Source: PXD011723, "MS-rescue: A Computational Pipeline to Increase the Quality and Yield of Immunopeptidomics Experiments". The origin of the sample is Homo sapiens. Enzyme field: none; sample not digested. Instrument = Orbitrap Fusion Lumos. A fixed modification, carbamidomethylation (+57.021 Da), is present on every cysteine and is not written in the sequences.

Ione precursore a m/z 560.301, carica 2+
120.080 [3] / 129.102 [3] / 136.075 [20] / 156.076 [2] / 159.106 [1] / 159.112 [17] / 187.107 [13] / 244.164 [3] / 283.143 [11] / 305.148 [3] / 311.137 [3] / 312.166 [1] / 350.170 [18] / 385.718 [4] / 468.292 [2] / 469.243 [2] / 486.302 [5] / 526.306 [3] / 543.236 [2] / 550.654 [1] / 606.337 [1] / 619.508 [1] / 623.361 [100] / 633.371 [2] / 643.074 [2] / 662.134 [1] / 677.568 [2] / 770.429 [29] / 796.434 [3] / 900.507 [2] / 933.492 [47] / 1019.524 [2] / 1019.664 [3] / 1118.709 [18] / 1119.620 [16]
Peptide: SVYFPTLRH
How sure: high
Mods: none
Molecular formula: C53H78N14O13
Theoretical neutral mass: 1118.5873 Da
Intensity explained: 79%
Backbone bonds with an ion: 5 of 8
Precursor neutral mass: 1118.587 Da
Assignments:
y1: 156.08
y4: 526.31
y5: 623.36
y6: 770.43
y6 2+: 385.72
y7: 933.49
b2: 187.11
b3: 350.17
y5-NH3: 606.34
a2: 159.11
int(YF-CO): 283.14
int(YF): 311.14
int(PTLR): 468.29
imm(F): 120.08
imm(Y): 136.08